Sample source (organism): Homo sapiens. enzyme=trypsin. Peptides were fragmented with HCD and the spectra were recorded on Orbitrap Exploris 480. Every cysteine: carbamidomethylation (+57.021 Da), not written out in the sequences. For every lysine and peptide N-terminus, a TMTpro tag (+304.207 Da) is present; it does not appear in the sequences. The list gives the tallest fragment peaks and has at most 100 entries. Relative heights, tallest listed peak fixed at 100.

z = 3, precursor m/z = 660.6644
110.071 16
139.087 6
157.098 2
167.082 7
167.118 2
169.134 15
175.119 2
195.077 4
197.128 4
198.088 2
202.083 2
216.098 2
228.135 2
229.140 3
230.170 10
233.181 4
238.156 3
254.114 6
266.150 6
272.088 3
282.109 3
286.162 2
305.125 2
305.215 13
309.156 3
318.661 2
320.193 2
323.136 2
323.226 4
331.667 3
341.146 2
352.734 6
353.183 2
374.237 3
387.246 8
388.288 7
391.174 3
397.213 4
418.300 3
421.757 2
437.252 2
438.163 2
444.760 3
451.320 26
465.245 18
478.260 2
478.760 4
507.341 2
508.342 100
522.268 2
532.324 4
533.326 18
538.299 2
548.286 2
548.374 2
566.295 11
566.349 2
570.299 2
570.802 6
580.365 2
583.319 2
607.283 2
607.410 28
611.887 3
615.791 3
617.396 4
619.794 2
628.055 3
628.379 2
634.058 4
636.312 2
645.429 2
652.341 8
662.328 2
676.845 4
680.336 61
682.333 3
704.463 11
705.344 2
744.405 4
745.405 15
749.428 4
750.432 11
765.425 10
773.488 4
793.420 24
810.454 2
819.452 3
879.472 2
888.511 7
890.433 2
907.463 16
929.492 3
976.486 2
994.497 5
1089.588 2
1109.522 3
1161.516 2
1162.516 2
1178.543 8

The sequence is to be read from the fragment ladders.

The precursor appears at m/z 660.6644 with charge 3+; its neutral mass is 1978.971 Da.

We read the y series from the C-terminus, starting from water plus a proton (19.018):
y1 451.320: +432.302 = K(+304.21)
y2 508.342: +57.022 = G
y3 607.410: +99.068 = V
y4 704.463: +97.053 = P
From the last y ion up to MH+: 1275.52 = a gap, not read here

From the N-terminus, the b series, with one proton (1.007) as its origin:
b1 465.245: +464.238 = C(+57.02) with the terminal +304.21
b2 566.295: +101.050 = T
b3 680.336: +114.041 = N
b4 793.420: +113.084 = L/I
b5 907.463: +114.043 = N
b6 994.497: +87.034 = S
b7 1109.522: +115.025 = D

b 1109.522 plus y 704.463 differs from the neutral mass plus two protons by 167.00 = S(+79.97)

matched_peptide = CTNINSDS(+79.97)PVGK; calculated_mass = 1978.968 Da. Telling L from I takes more than these masses.

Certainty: 99%
Labelled peaks:
508.342	y2
680.336	b3
607.410	y3
451.320	y1
793.420	b4
465.245	b1
907.463	b5
169.134	int. PV-CO
305.215	intact tag
566.295	b2
704.463	y4
765.425	a4
1178.543	b8-H3PO4
387.246	y5-H3PO4(2+)
652.341	a3
888.511	y6-H3PO4
352.734	y4(2+)
994.497	b6
197.128	int. PV
773.488	y5-H3PO4
444.760	y6-H3PO4(2+)
1109.522	b7
879.472	a5
662.328	b3-H2O
548.286	b2-H2O
228.135	int. NI
538.299	a2
198.088	int. TN-H2O
216.098	int. TN
976.486	b6-H2O
157.098	int. VG
1089.588	y8-H3PO4
202.083	int. NS
890.433	b5-NH3
437.252	a1